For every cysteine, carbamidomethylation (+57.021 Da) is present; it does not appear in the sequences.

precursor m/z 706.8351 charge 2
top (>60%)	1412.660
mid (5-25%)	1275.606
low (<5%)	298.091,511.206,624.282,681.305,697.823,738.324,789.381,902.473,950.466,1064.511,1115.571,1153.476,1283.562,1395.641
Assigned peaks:
789.381	y7
902.473	y8
1115.571	y11
1275.606	y12
298.091	b2
511.206	b5
624.282	b6
681.305	b7
738.324	b8
1153.476	b11
697.823	precursor-H2O++
1412.660	precursor
Best candidate: HCGGVIGGWDNLK, probability 99%
Cleavages seen: 7 of 12; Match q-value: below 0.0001; Protein's organism: Periconia digitata; Measured neutral mass: 1411.656 Da

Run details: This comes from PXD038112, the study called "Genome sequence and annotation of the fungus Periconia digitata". The specimen is from Periconia digitata. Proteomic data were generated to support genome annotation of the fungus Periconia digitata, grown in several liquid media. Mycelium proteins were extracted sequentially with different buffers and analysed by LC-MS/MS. Recorded for this sample: strain: Y3 (CNCM I-4278); material: mycelium. Proteins were proteolysed with trypsin. The spectra were recorded on timsTOF Pro.